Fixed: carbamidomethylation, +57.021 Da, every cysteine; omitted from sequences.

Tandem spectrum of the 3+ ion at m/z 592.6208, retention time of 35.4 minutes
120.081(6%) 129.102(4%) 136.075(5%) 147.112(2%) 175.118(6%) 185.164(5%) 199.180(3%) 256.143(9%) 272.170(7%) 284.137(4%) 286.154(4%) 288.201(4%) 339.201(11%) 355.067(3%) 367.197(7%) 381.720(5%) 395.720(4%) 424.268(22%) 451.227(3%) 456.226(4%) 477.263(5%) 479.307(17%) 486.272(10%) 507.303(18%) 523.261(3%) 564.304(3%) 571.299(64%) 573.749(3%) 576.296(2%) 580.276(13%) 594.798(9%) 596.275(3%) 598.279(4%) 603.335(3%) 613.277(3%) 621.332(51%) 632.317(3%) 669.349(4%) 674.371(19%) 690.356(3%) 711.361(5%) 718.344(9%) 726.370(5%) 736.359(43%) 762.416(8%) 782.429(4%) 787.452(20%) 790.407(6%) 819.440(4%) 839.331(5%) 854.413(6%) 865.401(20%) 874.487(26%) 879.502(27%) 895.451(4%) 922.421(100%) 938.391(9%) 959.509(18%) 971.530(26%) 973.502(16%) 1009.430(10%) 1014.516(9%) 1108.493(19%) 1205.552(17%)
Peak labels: Imm-F (120.08) | y1 (175.12) | int(PW-CO) (256.14) | int(PW) (284.14) | b5^2 (286.15) | b4 (424.27) | y3 (451.23) | b8^2 (456.23) | b5-CH4SO (507.30) | b5 (571.30) | y5 (621.33) | y6-H2O (718.34) | y6 (736.36) | y7 (865.40) | y8 (922.42) | y9 (1108.49) | y10 (1205.55)
Putative peptide: RLPGM(+15.99)PWGEN(+0.98)GLFER
How sure: high, 95%
Alternative assignments: RLP(+15.99)GMPWGEN(+0.98)GLFER, very low, 5%
PTMs: oxidation on M5 and deamidation on N10
Precursor mass error: -3.1 ppm
Intensity explained: 52%
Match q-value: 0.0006
Observed mass: 1774.841 Da
Residues whose order the peaks leave open: R1-G4, G11-L12, F13-E14

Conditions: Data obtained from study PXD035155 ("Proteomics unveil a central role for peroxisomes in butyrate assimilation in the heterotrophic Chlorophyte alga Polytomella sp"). Species of origin: Polytomella sp. SAG 198.80. Conditions of this sample: strain: SAG 198.80; material: cells; medium: HBP medium with butyrate (1 gC/L); time: exponential growth phase. enzyme=trypsin. Data acquired on Q Exactive HF.